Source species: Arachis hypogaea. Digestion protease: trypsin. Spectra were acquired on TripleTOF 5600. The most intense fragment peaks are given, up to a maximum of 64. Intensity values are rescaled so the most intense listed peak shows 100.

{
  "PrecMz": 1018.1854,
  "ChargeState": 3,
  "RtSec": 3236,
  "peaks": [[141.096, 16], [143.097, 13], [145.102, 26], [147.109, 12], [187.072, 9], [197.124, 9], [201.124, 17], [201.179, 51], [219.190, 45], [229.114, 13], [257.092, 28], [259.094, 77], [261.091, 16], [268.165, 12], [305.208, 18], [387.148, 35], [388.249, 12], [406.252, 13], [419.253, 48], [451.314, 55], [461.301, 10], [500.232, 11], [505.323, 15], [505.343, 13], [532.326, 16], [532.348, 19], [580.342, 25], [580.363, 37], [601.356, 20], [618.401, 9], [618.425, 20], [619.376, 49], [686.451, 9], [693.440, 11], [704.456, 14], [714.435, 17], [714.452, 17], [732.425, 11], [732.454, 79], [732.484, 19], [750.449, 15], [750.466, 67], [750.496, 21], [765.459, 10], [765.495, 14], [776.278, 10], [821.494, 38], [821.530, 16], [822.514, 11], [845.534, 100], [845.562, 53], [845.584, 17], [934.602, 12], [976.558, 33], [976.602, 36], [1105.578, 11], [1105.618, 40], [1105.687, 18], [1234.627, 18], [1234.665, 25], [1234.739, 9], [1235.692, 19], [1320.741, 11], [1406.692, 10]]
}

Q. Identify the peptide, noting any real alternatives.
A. (itraq8)-NLSLIMEENGVDIADAELAGLEK(itraq8)
Reliability: 0.99

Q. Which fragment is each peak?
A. 451.31 = y(1), 580.36 = y(2), 693.44 = y(3), 750.47 = y(4), 821.49 = y(5), 934.60 = y(6), 532.33 = y(7)^2, 1320.74 = y(10), 419.25 = b(1), 532.35 = b(2), 619.38 = b(3), 732.45 = b(4), 845.53 = b(5), 1105.62 = b(7), 1234.67 = b(8), 601.36 = b(3)-H2O, 714.45 = b(4)-H2O, 704.46 = a(4), 187.07 = internal AD, 201.12 = internal LS, 259.09 = internal EE, 261.09 = internal ME, 387.15 = internal ADAE

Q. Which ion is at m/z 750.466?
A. m/z 750.466 corresponds to y(4), i.e. the last 4 residues (GLEK), charge 1+.